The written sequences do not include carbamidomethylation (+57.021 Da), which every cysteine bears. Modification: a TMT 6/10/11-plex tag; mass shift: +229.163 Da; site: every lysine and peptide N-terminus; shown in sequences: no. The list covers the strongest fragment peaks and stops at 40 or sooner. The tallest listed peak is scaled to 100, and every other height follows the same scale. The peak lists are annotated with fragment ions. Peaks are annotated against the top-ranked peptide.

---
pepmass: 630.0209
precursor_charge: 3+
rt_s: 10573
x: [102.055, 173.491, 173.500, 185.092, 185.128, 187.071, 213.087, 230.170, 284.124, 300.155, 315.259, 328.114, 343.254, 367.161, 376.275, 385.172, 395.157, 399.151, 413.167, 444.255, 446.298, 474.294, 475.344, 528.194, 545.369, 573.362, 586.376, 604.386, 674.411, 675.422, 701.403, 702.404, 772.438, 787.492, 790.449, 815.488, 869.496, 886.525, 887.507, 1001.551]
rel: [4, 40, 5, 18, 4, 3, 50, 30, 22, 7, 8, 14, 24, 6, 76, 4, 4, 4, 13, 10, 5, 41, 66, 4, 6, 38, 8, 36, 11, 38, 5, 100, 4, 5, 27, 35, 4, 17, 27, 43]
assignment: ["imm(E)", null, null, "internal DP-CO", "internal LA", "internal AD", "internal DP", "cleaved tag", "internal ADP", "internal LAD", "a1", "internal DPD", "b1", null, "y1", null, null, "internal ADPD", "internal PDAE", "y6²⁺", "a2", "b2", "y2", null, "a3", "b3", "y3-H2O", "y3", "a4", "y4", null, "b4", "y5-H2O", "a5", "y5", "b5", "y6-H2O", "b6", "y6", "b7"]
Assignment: LMVELADPDAEVK
Confidence: 0.99
Modifications: only the fixed ones
Elemental formula: C78[13C]8H144N16[15N]2O26S
Error: -1.1 ppm
Bond coverage: 12 of 12
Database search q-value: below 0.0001
Neutral mass: 1887.041 Da

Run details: The analysed material came from Sus scrofa domesticus. The study asks how low cumulative doses of doxorubicin affect the myocardium of pigs with pre-existing left ventricular pressure overload from aortic banding. Sixteen pigs were split into control, doxorubicin, banding and banding plus doxorubicin groups, and the heart tissue was analysed by TMT10plex quantitative proteomics, with groups mixed within each multiplex run. Recorded for this sample: strain: Large White; material: myocardial tissue. The protease used was trypsin. Fragmentation was carried out by HCD, with Orbitrap Fusion as the instrument.